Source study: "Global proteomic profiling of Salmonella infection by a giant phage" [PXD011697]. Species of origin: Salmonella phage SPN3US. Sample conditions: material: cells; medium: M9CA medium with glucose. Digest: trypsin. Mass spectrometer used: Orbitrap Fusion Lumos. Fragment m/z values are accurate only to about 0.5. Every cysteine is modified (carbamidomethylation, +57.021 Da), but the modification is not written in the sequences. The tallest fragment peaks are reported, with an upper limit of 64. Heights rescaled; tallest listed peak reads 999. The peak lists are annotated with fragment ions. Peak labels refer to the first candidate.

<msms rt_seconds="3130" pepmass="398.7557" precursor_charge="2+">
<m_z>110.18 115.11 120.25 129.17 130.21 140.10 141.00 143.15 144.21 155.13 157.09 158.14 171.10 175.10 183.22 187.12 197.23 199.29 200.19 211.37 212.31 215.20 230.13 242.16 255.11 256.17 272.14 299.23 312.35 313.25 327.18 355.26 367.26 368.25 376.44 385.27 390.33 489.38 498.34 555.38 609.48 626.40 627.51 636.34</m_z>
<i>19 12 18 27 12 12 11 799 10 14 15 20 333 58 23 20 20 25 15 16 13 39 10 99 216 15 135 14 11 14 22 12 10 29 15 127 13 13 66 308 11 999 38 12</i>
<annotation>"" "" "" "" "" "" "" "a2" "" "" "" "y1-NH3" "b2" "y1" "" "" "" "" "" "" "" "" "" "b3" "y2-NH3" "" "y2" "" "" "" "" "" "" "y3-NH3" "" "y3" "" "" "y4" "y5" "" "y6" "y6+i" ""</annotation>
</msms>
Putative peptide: AVAGLLPR (0.99)
Calculated monoisotopic mass: 795.4967 Da | Mass error: +0.2 ppm | Bonds covered: 6 of 7 | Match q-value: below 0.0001 | Residues the ladder does not order: A1-V2